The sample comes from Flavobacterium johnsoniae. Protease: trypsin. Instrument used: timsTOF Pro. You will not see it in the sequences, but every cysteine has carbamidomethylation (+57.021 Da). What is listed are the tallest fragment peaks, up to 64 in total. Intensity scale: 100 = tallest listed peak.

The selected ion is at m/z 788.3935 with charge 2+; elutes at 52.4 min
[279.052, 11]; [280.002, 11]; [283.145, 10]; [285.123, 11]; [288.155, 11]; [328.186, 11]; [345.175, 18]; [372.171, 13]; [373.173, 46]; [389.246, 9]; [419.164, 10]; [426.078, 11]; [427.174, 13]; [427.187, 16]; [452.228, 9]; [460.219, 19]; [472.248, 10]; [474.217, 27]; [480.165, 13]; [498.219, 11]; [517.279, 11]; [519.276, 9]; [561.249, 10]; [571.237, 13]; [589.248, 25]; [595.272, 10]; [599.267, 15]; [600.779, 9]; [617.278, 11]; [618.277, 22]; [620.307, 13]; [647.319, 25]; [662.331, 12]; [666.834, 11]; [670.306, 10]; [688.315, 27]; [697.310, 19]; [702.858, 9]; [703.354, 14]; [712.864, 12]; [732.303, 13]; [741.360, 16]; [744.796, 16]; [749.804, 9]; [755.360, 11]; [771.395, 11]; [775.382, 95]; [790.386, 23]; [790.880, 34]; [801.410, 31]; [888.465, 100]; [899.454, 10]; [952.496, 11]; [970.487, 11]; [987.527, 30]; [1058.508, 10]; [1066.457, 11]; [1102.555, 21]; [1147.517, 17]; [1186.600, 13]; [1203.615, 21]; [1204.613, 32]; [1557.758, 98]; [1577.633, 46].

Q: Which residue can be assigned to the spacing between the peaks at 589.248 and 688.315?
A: The spacing of 99.067 matches valine (V), whose residue mass is 99.068.

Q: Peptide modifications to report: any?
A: No.

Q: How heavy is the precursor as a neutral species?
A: Using (m/z − 1.00728) × 2, the mass is 1574.772 Da.

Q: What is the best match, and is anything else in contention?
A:
1) ATAETDVIQEEIEK - firm, 99%

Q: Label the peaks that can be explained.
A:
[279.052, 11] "unknown"; [280.002, 11] "unknown"; [283.145, 10] "unknown"; [285.123, 11] "unknown"; [288.155, 11] "unknown"; [328.186, 11] "int. DVI"; [345.175, 18] "a4"; [372.171, 13] "unknown"; [373.173, 46] "b4"; [389.246, 9] "y3"; [419.164, 10] "unknown"; [426.078, 11] "unknown"; [427.174, 13] "unknown"; [427.187, 16] "unknown"; [452.228, 9] "unknown"; [460.219, 19] "unknown"; [472.248, 10] "unknown"; [474.217, 27] "b5"; [480.165, 13] "unknown"; [498.219, 11] "unknown"; [517.279, 11] "unknown"; [519.276, 9] "unknown"; [561.249, 10] "a6"; [571.237, 13] "b6-18"; [589.248, 25] "b6"; [595.272, 10] "unknown"; [599.267, 15] "unknown"; [600.779, 9] "unknown"; [617.278, 11] "unknown"; [618.277, 22] "unknown"; [620.307, 13] "unknown"; [647.319, 25] "y5"; [662.331, 12] "unknown"; [666.834, 11] "y11(2+)"; [670.306, 10] "b7-18"; [688.315, 27] "b7"; [697.310, 19] "unknown"; [702.858, 9] "unknown"; [703.354, 14] "unknown"; [712.864, 12] "unknown"; [732.303, 13] "unknown"; [741.360, 16] "unknown"; [744.796, 16] "unknown"; [749.804, 9] "unknown"; [755.360, 11] "unknown"; [771.395, 11] "unknown"; [775.382, 95] "y6"; [790.386, 23] "unknown"; [790.880, 34] "unknown"; [801.410, 31] "b8"; [888.465, 100] "y7"; [899.454, 10] "unknown"; [952.496, 11] "unknown"; [970.487, 11] "unknown"; [987.527, 30] "y8"; [1058.508, 10] "b10"; [1066.457, 11] "unknown"; [1102.555, 21] "y9"; [1147.517, 17] "unknown"; [1186.600, 13] "y10-17"; [1203.615, 21] "y10"; [1204.613, 32] "y10 isotope"; [1557.758, 98] "unknown"; [1577.633, 46] "unknown".

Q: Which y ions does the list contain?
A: y3, y5, y6, y7, y8, y9, y10 and y11.